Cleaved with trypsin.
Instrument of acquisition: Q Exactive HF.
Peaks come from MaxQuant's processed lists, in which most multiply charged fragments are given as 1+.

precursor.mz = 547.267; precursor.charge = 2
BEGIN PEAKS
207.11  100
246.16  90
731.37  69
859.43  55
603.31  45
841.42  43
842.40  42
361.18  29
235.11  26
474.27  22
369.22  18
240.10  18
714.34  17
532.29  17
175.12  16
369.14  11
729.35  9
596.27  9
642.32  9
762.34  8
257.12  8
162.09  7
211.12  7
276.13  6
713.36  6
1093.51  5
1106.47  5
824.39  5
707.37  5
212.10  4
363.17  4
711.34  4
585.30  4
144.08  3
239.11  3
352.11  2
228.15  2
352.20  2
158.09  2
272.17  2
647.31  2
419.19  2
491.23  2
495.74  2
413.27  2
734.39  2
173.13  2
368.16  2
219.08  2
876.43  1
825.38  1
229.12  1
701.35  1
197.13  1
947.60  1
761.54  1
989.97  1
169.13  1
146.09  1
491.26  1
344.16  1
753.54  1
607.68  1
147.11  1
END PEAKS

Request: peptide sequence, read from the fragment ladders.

The precursor sits at m/z 547.267 with charge 2+, so the neutral mass is 1092.519 Da.

y series (read from the C-terminus; start 19.018, water plus a proton):
y1 175.12: +156.10 = R
y2 246.16: +71.04 = A
y3 361.18: +115.02 = D
y4 474.27: +113.09 = L/I
y5 603.31: +129.04 = E
y6 731.37: +128.06 = Q
y7 859.43: +128.06 = Q
Taking the last y ion from MH+ leaves 234.10 = possibly A + Y, or F + S, or H + P

b ions: N-terminus first, starting mass one proton (1.007):
b2 235.11: +234.10 = possibly A + Y, or F + S, or H + P
b3 363.17: +128.06 = Q
b4 491.23: +128.06 = Q

That gives [234.10]QQELDAR; these steps do not settle the rest. Each L may be isoleucine.

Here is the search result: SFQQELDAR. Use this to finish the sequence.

234.10 Da is SF, whose residues add up to 234.100.
Calculated mass 1092.520 Da; observed 1092.519 Da.

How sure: 99%
Annotated peaks: {"y1-NH3": 158.09, "y1": 175.12, "a2": 207.11, "y2-H2O": 228.15, "LD internal": 229.12, "b2": 235.11, "y2": 246.16, "QQ internal": 257.12, "FQ internal": 276.13, "y3-NH3": 344.16, "y3": 361.18, "b3": 363.17, "y4": 474.27, "b4": 491.23, "y5-H2O": 585.30, "y5": 603.31, "y6-H2O": 713.36, "y6-NH3": 714.34, "y6": 731.37, "y7-H2O": 841.42, "y7-NH3": 842.40, "y7": 859.43}